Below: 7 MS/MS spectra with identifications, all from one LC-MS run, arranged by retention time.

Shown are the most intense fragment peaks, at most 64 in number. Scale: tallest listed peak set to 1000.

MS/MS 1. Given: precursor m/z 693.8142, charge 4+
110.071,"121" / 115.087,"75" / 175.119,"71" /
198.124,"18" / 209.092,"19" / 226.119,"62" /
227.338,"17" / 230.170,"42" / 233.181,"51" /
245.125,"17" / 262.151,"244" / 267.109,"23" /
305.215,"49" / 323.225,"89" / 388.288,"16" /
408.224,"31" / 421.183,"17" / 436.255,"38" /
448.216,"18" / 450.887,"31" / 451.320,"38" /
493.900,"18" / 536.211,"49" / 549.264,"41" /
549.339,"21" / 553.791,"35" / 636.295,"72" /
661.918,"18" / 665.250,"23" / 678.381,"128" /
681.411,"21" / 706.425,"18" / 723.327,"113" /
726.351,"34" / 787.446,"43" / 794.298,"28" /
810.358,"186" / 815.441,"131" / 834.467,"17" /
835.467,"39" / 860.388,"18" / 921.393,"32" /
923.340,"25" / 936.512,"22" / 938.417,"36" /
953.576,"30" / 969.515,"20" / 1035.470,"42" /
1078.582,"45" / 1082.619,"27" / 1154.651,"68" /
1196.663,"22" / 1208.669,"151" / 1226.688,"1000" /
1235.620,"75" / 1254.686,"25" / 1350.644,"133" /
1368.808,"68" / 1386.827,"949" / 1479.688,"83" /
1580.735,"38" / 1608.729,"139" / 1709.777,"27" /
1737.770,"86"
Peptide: [+304.2071]-MIEHPGHEDEEEPQSSSTADSR (near certain)
Neutral mass: 2771.228 Da | Peptide ends: one end was not made by the enzyme
Peak annotations:
y2 262.15
y8 810.36
b11 1608.73
b9 1350.64
b4 815.44
b3 678.38
imm H 110.07
y7 723.33
b12 1737.77
b10 1479.69
b8 1235.62
y6 636.30
y1 175.12
cleaved tag 305.22
int(PGHED) 536.21
a4 787.45
y10 1035.47
y5 549.26
a11 1580.74
b1 436.26
y9 938.42
b7++ 553.79
y9-NH3 921.39
b4++ 408.22
b9+++ 450.89
a12 1709.78
int(PGHEDE) 665.25
b2 549.34
b6 969.52
b10+++ 493.90
b12-H2O++ 860.39
y4 448.22
y2-NH3 245.13
int(EHPG) 421.18

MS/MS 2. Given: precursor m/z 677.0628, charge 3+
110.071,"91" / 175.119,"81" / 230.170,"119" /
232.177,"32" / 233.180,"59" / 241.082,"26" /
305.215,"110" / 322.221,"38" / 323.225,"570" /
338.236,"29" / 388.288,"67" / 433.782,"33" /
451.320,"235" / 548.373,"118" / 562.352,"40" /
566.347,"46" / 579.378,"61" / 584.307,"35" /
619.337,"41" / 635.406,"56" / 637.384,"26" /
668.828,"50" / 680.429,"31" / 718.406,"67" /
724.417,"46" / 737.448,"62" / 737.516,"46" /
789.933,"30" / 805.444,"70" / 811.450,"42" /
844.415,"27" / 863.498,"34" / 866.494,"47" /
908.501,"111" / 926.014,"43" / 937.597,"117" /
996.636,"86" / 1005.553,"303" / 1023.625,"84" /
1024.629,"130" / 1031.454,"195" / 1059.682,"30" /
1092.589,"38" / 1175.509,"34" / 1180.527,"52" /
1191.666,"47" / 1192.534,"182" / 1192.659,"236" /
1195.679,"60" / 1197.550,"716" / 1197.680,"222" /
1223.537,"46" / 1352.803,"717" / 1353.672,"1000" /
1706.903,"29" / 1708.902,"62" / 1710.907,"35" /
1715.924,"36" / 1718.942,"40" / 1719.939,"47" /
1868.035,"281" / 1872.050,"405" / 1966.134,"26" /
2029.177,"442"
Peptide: [+304.2071]-K[+304.2071]EASPPSSADK[+304.2071] (very likely)
Neutral mass: 2028.167 Da | Peptide ends: one end was not made by the enzyme
Peak annotations:
precursor 2029.18
y7 1005.55
y1 451.32
b4 1024.63
b3 937.60
y6 908.50
cleaved tag 305.22
a4 996.64
b1 737.52
y4 724.42
y2 566.35
y5 811.45
y8 1092.59
b2++ 433.78
b10++ 789.93
y3 637.38

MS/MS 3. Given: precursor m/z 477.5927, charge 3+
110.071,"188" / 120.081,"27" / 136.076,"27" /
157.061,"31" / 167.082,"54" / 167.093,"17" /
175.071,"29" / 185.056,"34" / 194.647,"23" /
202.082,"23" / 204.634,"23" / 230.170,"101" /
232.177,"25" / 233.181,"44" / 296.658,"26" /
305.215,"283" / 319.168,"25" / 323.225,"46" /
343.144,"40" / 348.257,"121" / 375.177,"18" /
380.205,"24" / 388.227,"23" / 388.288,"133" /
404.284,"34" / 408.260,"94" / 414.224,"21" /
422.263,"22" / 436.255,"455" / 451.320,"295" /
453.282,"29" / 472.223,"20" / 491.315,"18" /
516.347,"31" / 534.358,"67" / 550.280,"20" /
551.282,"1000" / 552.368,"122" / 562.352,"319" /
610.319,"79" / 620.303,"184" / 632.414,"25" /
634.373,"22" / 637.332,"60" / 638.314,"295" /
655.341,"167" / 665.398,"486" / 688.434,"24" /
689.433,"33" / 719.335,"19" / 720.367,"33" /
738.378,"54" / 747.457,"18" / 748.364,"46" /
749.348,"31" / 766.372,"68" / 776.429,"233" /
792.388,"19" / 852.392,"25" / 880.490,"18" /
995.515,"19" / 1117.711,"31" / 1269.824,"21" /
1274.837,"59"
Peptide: [+304.2071]-MDSQMT[-18.0106]K[+304.2071] (very likely)
Neutral mass: 1429.756 Da
Peak annotations:
b2 551.28
y3 665.40
b1 436.26
b3 638.31
y1 451.32
cleaved tag 305.22
y4-NH3 776.43
b3-H2O 620.30
a1 408.26
a3 610.32
b4 766.37
y2 534.36
a4 738.38
b4-H2O 748.36
int(QMT[-18.0106]) 343.14
b4-NH3 749.35
y2-H2O 516.35
y4-H2O++ 388.23
y6 995.52
y5 880.49

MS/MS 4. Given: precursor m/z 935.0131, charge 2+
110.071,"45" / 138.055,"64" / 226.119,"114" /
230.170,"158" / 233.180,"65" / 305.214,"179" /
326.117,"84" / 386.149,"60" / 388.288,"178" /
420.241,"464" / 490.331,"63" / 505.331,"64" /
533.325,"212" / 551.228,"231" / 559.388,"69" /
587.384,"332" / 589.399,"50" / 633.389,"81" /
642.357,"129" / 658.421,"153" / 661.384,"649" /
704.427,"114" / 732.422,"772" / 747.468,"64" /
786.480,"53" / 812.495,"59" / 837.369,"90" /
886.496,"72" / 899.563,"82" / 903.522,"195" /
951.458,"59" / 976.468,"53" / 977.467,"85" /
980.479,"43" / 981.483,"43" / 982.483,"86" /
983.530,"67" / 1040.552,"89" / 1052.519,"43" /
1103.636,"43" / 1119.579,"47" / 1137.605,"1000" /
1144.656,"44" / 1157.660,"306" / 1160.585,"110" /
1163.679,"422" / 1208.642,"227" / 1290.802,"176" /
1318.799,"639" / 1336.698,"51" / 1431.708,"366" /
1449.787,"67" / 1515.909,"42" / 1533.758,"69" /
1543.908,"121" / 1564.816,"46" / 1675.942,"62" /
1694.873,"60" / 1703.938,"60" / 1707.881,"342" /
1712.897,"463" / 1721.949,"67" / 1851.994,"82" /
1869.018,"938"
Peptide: [+304.2071]-DIQAPGK[+304.2071]PQC[+57.0215]F (near certain)
Neutral mass: 1868.012 Da | Peptide ends: one end was not made by the enzyme
Peak annotations:
y7 1137.61
precursor 1869.02
b4 732.42
b3 661.38
b7 1318.80
b1 420.24
int(PGK[+304.2071]) 587.38
y4 551.23
y8 1208.64
b2 533.33
cleaved tag 305.21
a7 1290.80
int(K[+304.2071]PQ) 658.42
b9 1543.91
a4 704.43
int(PQ) 226.12
y6 1040.55
y2 326.12
a3 633.39
b6 886.50
y5 983.53
y10 1449.79
a2 505.33
int(GK[+304.2071]) 490.33
a10 1675.94
b10 1703.94
int(PQC[+57.0215]) 386.15
int(PGK[+304.2071]PQ) 812.50
y9 1336.70
a9 1515.91

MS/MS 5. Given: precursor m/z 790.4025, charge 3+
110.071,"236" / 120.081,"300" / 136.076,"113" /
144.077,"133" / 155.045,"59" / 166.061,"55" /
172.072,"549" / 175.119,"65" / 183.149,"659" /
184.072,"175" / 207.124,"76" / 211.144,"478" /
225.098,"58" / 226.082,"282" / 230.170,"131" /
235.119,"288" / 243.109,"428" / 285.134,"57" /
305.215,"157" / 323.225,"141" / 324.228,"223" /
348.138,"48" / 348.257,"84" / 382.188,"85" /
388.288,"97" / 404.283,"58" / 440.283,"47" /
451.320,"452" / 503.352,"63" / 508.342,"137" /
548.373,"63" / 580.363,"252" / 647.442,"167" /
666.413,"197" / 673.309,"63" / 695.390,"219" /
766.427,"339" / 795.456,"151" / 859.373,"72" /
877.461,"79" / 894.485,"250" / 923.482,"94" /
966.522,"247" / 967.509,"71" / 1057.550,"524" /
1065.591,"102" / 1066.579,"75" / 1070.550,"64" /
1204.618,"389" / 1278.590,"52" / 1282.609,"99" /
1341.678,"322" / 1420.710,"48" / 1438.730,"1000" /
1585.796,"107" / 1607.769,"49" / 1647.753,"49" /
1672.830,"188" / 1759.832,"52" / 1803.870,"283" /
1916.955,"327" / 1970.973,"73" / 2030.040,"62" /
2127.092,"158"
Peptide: NGAPIIMSFPHFYQADEK[+304.2071] (near certain)
Neutral mass: 2368.186 Da
Peak annotations:
y9 1438.73
int(PI-CO) 183.15
b2 172.07
y6 1057.55
int(PI) 211.14
y1 451.32
b3 243.11
y7 1204.62
y4 766.43
y13 1916.96
y8 1341.68
imm F 120.08
int(PH) 235.12
y12 1803.87
b3-NH3 226.08
y2 580.36
y5 894.49
imm H 110.07
int(PII) 324.23
y3 695.39
y11 1672.83
y15 2127.09
cleaved tag 305.22
a2 144.08
imm Y 136.08
y10 1585.80
int(FPH) 382.19
y5-NH3 877.46
int(PH-CO) 207.12
int(PHFYQ) 673.31
y14 2030.04
b2-NH3 155.05
b3-H2O 225.10
int(HF) 285.13
y9-H2O 1420.71

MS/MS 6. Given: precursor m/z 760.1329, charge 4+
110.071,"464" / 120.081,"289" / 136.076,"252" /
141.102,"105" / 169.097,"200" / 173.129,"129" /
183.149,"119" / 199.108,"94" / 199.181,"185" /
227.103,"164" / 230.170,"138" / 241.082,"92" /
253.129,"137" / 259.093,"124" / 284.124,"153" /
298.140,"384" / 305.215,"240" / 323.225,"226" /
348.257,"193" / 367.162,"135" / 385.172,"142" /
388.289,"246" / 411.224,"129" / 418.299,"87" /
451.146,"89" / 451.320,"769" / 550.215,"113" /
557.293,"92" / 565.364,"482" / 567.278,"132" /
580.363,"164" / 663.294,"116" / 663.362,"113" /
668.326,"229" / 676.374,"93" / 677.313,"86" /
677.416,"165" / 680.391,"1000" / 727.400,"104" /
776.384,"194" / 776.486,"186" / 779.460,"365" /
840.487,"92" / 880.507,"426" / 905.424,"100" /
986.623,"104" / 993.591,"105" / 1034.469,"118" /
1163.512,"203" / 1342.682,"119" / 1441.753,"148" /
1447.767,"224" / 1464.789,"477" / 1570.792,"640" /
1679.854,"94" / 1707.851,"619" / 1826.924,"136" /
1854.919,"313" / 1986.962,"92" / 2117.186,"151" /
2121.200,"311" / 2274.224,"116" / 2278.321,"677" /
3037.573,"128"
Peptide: LIDDYGVEEEPAELPEGTSLTVDNK[+304.2071] (near certain)
Neutral mass: 3036.502 Da
Peak annotations:
y3 680.39
y1 451.32
y2 565.36
y11 1464.79
y5 880.51
int(EPA) 298.14
y4 779.46
imm Y 136.08
cleaved tag 305.22
y11-NH3 1447.77
b10 1163.51
b7 776.38
a2 199.18
int(PEG) 284.12
int(PEGT) 385.17
int(PAEL) 411.22
b9 1034.47
y3-NH3 663.36
y6 993.59
b8 905.42
int(DDYG) 451.15
b6 677.31

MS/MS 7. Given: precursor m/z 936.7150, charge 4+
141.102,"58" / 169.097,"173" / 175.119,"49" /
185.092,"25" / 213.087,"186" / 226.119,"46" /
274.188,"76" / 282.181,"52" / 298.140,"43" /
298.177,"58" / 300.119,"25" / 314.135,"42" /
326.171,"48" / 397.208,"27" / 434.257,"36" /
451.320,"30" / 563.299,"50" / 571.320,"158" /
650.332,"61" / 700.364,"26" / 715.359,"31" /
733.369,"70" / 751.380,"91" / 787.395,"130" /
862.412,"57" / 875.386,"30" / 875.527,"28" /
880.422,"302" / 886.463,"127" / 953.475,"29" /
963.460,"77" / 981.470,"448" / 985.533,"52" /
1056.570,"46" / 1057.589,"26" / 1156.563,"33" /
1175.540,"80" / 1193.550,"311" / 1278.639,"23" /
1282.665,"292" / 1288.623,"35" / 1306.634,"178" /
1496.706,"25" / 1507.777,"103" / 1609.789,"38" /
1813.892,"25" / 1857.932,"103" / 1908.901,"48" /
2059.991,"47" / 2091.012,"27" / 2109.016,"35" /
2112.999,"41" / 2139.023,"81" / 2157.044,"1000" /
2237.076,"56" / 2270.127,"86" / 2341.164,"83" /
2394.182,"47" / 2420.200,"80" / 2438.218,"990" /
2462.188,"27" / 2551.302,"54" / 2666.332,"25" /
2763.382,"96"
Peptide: [+304.2071]-EESTETPDIPAIPSDVTQPQPEAVVSEPAEVR + a sodium ion in place of a proton (+21.982 Da) (site open) (very likely)
Neutral mass: 3742.831 Da
Peak annotations:
y20 2157.04
y23 2438.22
b6 981.47
b8 1193.55
b5 880.42
y12 1282.67
int(PD) 213.09
b9 1306.63
int(PA) 169.10
y5 571.32
y7 787.40
y8 886.46
y14 1507.78
y26 2763.38
b4 751.38
y21 2270.13
y22 2341.16
y20-H2O 2139.02
b8-H2O 1175.54
y23-H2O 2420.20
b6-H2O 963.46
y2 274.19
b4-H2O 733.37
b3 650.33
int(IPS) 298.18
int(PA-CO) 141.10
b5-H2O 862.41
b18 2237.08
y24 2551.30
int(IPA) 282.18
y9 985.53
b2 563.30
y1 175.12
int(PDI) 326.17
b15 1908.90
y19 2059.99
int(QP) 226.12
y10 1056.57
int(PEA) 298.14
int(TPD) 314.14
b1 434.26
b9-H2O 1288.62
b17 2109.02
a6 953.48
b17-H2O 2091.01
b20 2462.19
int(DIPA) 397.21
y6 700.36
int(PS) 185.09
y25 2666.33
a9 1278.64

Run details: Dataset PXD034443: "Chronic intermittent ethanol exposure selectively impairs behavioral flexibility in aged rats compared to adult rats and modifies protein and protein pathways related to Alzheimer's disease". The material is from Rattus norvegicus. Conditions of this sample: material: hippocampus; time: young adult (8 weeks old at start); tmt mix: ethanol gavage and water gavage rats; fraction: 4. Protein digestion was performed with trypsin. Tandem mass spectra were obtained on Q Exactive HF.